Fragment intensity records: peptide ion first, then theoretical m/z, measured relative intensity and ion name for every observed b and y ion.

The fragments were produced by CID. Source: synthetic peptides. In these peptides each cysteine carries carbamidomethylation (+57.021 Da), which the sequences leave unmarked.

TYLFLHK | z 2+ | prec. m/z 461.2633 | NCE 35
147.113, 20 = y1;
265.118, 307 = b2;
284.172, 28 = y2;
329.208, 34 = y5 2+;
378.202, 70 = b3;
388.211, 2 = b6 2+;
397.256, 61 = y3;
410.739, 79 = y6 2+;
525.271, 19 = b4;
544.324, 281 = y4;
638.355, 10 = b5;
657.408, 1000 = y5;
775.414, 82 = b6;
820.472, 26 = y6

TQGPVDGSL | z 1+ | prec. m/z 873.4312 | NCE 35
276.155, 1 = y3;
287.135, 2 = b3;
384.188, 4 = b4;
391.182, 18 = y4;
483.256, 77 = b5;
490.251, 6 = y5;
587.304, 217 = y6;
598.283, 193 = b6;
644.325, 1000 = y7;
655.305, 45 = b7;
742.337, 181 = b8;
772.384, 13 = y8

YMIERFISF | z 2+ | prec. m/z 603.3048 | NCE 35
253.118, 525 = y2;
295.111, 208 = b2;
347.173, 2 = b5 2+;
366.202, 39 = y3;
408.195, 109 = b3;
420.707, 16 = b6 2+;
456.253, 120 = y7 2+;
477.249, 46 = b7 2+;
513.271, 75 = y4;
520.765, 464 = b8 2+;
521.773, 36 = y8 2+;
537.238, 72 = b4;
669.372, 76 = y5;
693.339, 65 = b5;
798.414, 265 = y6;
840.407, 109 = b6;
911.499, 553 = y7;
953.491, 1000 = b7;
1040.523, 213 = b8;
1042.539, 18 = y8

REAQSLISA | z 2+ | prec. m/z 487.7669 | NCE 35
177.087, 393 = y2;
243.127, 1 = b4 2+;
286.151, 7 = b2;
290.171, 100 = y3;
343.185, 55 = b6 2+;
357.188, 9 = b3;
399.727, 413 = b7 2+;
403.255, 13 = y4;
443.243, 899 = b8 2+;
485.247, 1 = b4;
572.279, 18 = b5;
618.346, 3 = y6;
685.363, 240 = b6;
689.383, 4 = y7;
798.447, 1000 = b7;
818.425, 1 = y8;
885.479, 12 = b8

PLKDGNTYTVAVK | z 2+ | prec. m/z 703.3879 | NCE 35
211.144, 18 = b2;
246.181, 23 = y2;
313.169, 4 = b6 2+;
317.218, 57 = y3;
339.239, 46 = b3;
391.226, 6 = y7 2+;
416.287, 30 = y4;
445.224, 9 = b8 2+;
448.248, 5 = y8 2+;
454.266, 100 = b4;
495.748, 9 = b9 2+;
511.287, 19 = b5;
517.334, 56 = y5;
534.272, 5 = y10 2+;
545.282, 21 = b10 2+;
580.801, 35 = b11 2+;
598.320, 1000 = y11 2+;
625.330, 70 = b6;
630.335, 69 = b12 2+;
654.862, 217 = y12 2+;
680.398, 82 = y6;
726.378, 32 = b7;
781.445, 60 = y7;
889.441, 33 = b8;
895.488, 43 = y8;
952.510, 330 = y9;
990.489, 34 = b9;
1067.537, 538 = y10;
1089.557, 97 = b10;
1160.595, 83 = b11;
1195.632, 167 = y11;
1259.663, 110 = b12;
1308.716, 11 = y12

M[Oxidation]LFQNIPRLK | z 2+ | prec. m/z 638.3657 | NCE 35
260.197, 22 = y2;
261.127, 108 = b2;
408.195, 158 = b3;
416.298, 49 = y3;
434.772, 19 = y7 2+;
508.306, 167 = y8 2+;
508.771, 106 = b8 2+;
513.351, 1000 = y4;
536.254, 37 = b4;
564.848, 51 = y9 2+;
565.313, 51 = b9 2+;
626.435, 147 = y5;
650.297, 43 = b5;
740.478, 255 = y6;
763.381, 261 = b6;
860.433, 12 = b7;
868.536, 256 = y7;
1015.605, 218 = y8;
1016.535, 102 = b8;
1128.689, 18 = y9;
1129.619, 44 = b9

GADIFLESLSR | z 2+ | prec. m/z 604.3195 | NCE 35
175.119, 32 = y1;
244.093, 154 = b3;
262.151, 426 = y2;
296.158, 3 = y5 2+;
357.177, 324 = b4;
375.235, 238 = y3;
426.235, 28 = y7 2+;
462.267, 549 = y4;
482.777, 28 = y8 2+;
504.245, 414 = b5;
540.290, 75 = y9 2+;
575.809, 110 = y10 2+;
591.310, 585 = y5;
617.329, 295 = b6;
704.394, 680 = y6;
746.372, 419 = b7;
833.404, 198 = b8;
851.462, 1000 = y7;
946.488, 301 = b9;
964.546, 83 = y8;
1033.520, 161 = b10;
1079.573, 26 = y9

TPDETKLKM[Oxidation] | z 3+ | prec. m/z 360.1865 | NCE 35
166.053, 19 = y1;
199.108, 20 = b2;
204.120, 5 = y3 2+;
268.167, 5 = y4 2+;
294.148, 10 = y2;
314.135, 20 = b3;
318.691, 407 = y5 2+;
336.664, 5 = b6 2+;
383.212, 21 = y6 2+;
393.206, 2 = b7 2+;
407.232, 60 = y3;
440.726, 217 = y7 2+;
443.177, 100 = b4;
457.253, 59 = b8 2+;
489.252, 1000 = y8 2+;
535.327, 5 = y4;
544.225, 5 = b5;
636.375, 7 = y5;
672.320, 2 = b6;
765.417, 4 = y6;
785.404, 1 = b7;
880.444, 1 = y7

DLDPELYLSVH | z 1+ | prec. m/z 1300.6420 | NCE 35
441.198, 1 = b4;
455.261, 65 = y4;
570.241, 15 = b5;
618.325, 126 = y5;
683.325, 64 = b6;
731.409, 189 = y6;
846.388, 235 = b7;
860.451, 6 = y7;
957.504, 1000 = y8;
959.472, 366 = b8;
1046.504, 192 = b9;
1072.531, 54 = y9;
1145.573, 179 = b10;
1185.615, 129 = y10

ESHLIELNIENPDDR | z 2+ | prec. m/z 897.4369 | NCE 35
290.146, 199 = y2;
354.141, 107 = b3;
405.173, 38 = y3;
467.225, 278 = b4;
502.226, 468 = y4;
525.285, 31 = b9 2+;
543.265, 14 = y9 2+;
580.309, 355 = b5;
607.786, 14 = y10 2+;
616.269, 576 = y5;
646.828, 54 = b11 2+;
664.328, 39 = y11 2+;
695.354, 46 = b12 2+;
709.352, 337 = b6;
720.870, 37 = y12 2+;
745.311, 610 = y6;
752.868, 38 = b13 2+;
789.400, 549 = y13 2+;
810.381, 44 = b14 2+;
822.436, 457 = b7;
832.916, 549 = y14 2+;
858.395, 332 = y7;
936.479, 196 = b8;
972.438, 761 = y8;
1049.563, 419 = b9;
1085.522, 540 = y9;
1178.605, 420 = b10;
1214.565, 1000 = y10;
1292.648, 375 = b11;
1327.649, 574 = y11;
1389.701, 45 = b12;
1440.733, 230 = y12;
1504.728, 114 = b13;
1619.755, 104 = b14;
1664.824, 19 = y14

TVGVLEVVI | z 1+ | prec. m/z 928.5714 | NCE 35
330.239, 3 = y3;
357.213, 22 = b4;
459.281, 12 = y4;
470.297, 50 = b5;
572.365, 41 = y5;
599.340, 197 = b6;
671.434, 8 = y6;
698.408, 982 = b7;
728.455, 35 = y7;
797.477, 1000 = b8

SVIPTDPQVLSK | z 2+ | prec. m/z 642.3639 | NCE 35
187.108, 25 = b2;
234.145, 9 = y2;
300.192, 149 = b3;
347.229, 15 = y3;
393.721, 1 = y7 2+;
397.245, 4 = b4;
444.245, 1 = y8 2+;
446.297, 3 = y4;
492.772, 1000 = y9 2+;
498.292, 3 = b5;
549.314, 451 = y10 2+;
613.319, 46 = b6;
671.409, 59 = y6;
710.372, 1 = b7;
786.436, 14 = y7;
838.430, 3 = b8;
887.483, 15 = y8;
937.499, 16 = b9;
984.536, 729 = y9;
1050.583, 18 = b10;
1097.620, 22 = y10;
1137.615, 5 = b11

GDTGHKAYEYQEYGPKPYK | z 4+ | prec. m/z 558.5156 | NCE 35
173.056, 14 = b2;
179.113, 2 = y4 3+;
199.431, 2 = b6 3+;
204.118, 1 = y3 2+;
223.110, 1 = b7 3+;
230.471, 7 = y6 3+;
268.166, 5 = y4 2+;
274.103, 16 = b3;
277.465, 1 = b8 3+;
298.643, 3 = b6 2+;
310.176, 6 = y2;
316.692, 26 = y5 2+;
320.479, 11 = b9 3+;
331.125, 6 = b4;
334.162, 21 = b7 2+;
345.203, 37 = y6 2+;
370.526, 5 = y9 3+;
374.833, 3 = b10 3+;
407.229, 109 = y3;
415.693, 63 = b8 2+;
424.880, 77 = y10 3+;
426.734, 1000 = y7 2+;
460.534, 11 = b12 3+;
468.184, 32 = b5;
480.215, 87 = b9 2+;
491.256, 60 = y8 2+;
514.888, 6 = b13 3+;
522.249, 74 = y12 3+;
535.324, 49 = y4;
545.928, 52 = y13 3+;
561.746, 11 = b10 2+;
566.246, 1 = b15 3+;
588.626, 103 = y14 3+;
596.279, 27 = b6;
625.775, 57 = b11 2+;
632.377, 50 = y5;
636.817, 464 = y10 2+;
667.316, 52 = b7;
687.002, 746 = y17 3+;
689.398, 109 = y6;
690.297, 511 = b12 2+;
695.650, 105 = b18 3+;
701.338, 339 = y11 2+;
725.344, 14 = y18 3+;
771.828, 16 = b13 2+;
782.870, 171 = y12 2+;
800.339, 37 = b14 2+;
818.388, 100 = y13 2+;
830.379, 18 = b8;
848.866, 4 = b15 2+;
852.461, 36 = y7;
882.436, 48 = y14 2+;
912.913, 21 = b16 2+;
950.965, 4 = y15 2+;
959.422, 31 = b9;
961.439, 4 = b17 2+;
979.476, 1 = y16 2+;
981.504, 27 = y8;
1087.513, 1 = y18 2+;
1109.563, 5 = y9;
1122.485, 9 = b10;
1272.626, 1 = y10;
1401.668, 1 = y11;
1542.650, 2 = b13;
1599.671, 1 = b14